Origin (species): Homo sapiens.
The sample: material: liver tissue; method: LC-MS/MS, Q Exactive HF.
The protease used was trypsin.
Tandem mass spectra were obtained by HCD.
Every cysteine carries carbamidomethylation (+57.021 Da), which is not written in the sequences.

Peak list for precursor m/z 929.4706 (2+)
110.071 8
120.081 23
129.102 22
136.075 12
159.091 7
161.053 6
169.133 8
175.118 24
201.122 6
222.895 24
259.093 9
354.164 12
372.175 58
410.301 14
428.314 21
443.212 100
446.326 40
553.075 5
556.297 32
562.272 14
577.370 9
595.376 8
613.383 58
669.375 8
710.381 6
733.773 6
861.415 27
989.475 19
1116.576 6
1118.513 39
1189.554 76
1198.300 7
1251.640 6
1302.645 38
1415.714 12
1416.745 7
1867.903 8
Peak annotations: b4 at 443.212; y10 at 1189.554; b3 at 372.175; y9 at 1118.513; y11 at 1302.645; b5 at 556.297; y7 at 861.415; y1 at 175.118; y8 at 989.475; y4 at 562.272; y12 at 1415.714; b3-H2O at 354.164; b2 at 259.093; b6 at 669.375; imm(W) at 159.091; int. SL at 201.122
Peptide candidates:
#1 [Acetyl]-ESLALIAEQGLENSWR | near certain
Modified residues: acetylation on the N-terminus
Chemical formula: C81H128N22O28
Theoretical neutral mass: 1856.9268 Da
Error: -0.1 ppm
Explained intensity: 61%
Protein: Alanine--glyoxylate aminotransferase (AGXT, P21549)
Residues: 274-289
Organism: Homo sapiens
Precursor neutral mass: 1856.927 Da
Residues the ladder does not order: E1-S2, G10-E12, N13-W15